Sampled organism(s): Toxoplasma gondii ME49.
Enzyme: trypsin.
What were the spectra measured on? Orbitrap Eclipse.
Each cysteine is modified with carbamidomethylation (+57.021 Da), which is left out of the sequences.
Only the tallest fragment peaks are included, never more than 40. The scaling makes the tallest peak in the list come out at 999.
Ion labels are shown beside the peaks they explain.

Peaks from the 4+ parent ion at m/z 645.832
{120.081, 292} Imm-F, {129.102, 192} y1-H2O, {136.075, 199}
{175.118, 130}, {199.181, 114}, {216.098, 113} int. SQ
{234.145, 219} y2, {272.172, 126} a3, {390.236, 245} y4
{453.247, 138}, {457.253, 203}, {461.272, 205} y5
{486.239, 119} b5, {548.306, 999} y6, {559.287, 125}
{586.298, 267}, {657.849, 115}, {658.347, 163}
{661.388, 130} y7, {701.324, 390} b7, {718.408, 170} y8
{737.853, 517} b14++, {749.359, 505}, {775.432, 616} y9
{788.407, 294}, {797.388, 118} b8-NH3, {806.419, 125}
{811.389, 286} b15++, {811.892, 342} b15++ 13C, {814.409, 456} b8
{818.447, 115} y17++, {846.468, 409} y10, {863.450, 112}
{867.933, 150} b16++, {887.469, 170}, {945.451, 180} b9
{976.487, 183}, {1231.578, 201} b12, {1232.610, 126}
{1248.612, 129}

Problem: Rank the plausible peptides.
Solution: KGNADSQLMNTAKDFLAGGISAGVSK - 99%

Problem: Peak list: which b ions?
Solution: b5, b7, b8, b9, b12, b14, b15 and b16.

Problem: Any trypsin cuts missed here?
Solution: n = 2; after K1 and K13.